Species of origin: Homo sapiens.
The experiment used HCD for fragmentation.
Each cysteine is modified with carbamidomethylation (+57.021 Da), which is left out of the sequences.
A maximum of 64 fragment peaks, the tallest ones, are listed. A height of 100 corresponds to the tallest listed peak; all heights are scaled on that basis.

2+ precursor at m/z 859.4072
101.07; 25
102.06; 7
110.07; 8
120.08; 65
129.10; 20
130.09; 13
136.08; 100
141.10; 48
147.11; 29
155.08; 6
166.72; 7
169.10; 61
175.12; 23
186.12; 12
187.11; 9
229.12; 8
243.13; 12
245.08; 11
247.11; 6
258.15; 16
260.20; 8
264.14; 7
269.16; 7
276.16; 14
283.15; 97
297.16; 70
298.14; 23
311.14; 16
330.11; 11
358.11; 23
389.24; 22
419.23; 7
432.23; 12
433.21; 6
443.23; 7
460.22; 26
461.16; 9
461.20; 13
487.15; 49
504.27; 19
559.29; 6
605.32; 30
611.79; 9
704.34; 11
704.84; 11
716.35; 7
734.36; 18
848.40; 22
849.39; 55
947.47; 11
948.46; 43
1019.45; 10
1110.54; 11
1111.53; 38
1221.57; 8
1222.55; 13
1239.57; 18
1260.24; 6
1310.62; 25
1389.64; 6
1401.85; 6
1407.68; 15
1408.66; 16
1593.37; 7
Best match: YFPAQYVDQ[Deamidated]TDLEK [firm]
Mods: deamidation on Q9 | Precursor mass error: +6.7 ppm | Matched intensity: 75% | Neutral mass: 1716.800 Da
Peak annotations:
- 147.11: y1
- 276.16: y2
- 389.24: y3
- 504.27: y4
- 605.32: y5
- 734.36: y6
- 849.39: y7
- 948.46: y8
- 1111.53: y9
- 1239.57: y10
- 1310.62: y11
- 1407.68: y12
- 704.34: y12^2
- 311.14: b2
- 129.10: y1-H2O
- 130.09: y1-NH3
- 258.15: y2-H2O
- 716.35: y6-H2O
- 1221.57: y10-H2O
- 1222.55: y10-NH3
- 611.79: y10-NH3^2
- 283.15: a2
- 141.10: internal-PA-CO
- 169.10: internal-PA
- 229.12: internal-DL
- 243.13: internal-LE
- 245.08: internal-DQ[Deamidated]
- 297.16: internal-PAQ
- 460.22: internal-PAQY
- 461.16: internal-DQ[Deamidated]TD
- 559.29: internal-PAQYV
- 101.07: Imm-Q
- 102.06: Imm-E
- 120.08: Imm-F
- 136.08: Imm-Y
- 704.84: y12^2+i